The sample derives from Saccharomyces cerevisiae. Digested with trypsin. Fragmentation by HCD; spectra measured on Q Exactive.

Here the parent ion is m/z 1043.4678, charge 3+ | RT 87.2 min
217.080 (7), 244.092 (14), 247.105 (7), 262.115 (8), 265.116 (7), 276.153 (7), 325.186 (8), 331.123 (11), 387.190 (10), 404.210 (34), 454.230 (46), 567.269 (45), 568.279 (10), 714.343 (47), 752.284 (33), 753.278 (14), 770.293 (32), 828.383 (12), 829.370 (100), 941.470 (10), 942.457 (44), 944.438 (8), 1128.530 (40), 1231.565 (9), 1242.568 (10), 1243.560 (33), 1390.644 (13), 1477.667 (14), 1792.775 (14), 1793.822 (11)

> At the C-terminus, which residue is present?
K = lysine.

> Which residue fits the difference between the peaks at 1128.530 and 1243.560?
Subtraction gives 115.030, which matches the residue mass of aspartate (D) (115.027).

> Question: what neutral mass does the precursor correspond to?
Neutral mass = 3 × (m/z − 1.00728) = 3127.382 Da.

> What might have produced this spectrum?
EYSENFPLNEISNNSFDWLN[+0.9840]FYQEK, 98%

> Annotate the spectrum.
ion	m/z
y2	276.153
y3	404.210
y4	567.269
y5	714.343
y6	829.370
y7	942.457
y8	1128.530
y9	1243.560
y10	1390.644
y11	1477.667
y14	1792.775
b6	770.293
y3-17	387.190
y15-18^2+	944.438
b6-18	752.284
b6-17	753.278
a2	265.116
int SE	217.080
int EN	244.092
int PLN	325.186
int SEN	331.123
int PLNE	454.230

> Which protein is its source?
N-terminal acetyltransferase A complex subunit NAT1 (NAT1, P12945), residues 780 to 804.

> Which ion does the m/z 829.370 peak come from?
The ion observed at m/z 829.370 is y6. It represents the last 6 residues (NFYQEK), charge 1+.

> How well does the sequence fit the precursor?
The calculated m/z comes out at 1043.4647, for an error of +3.0 ppm.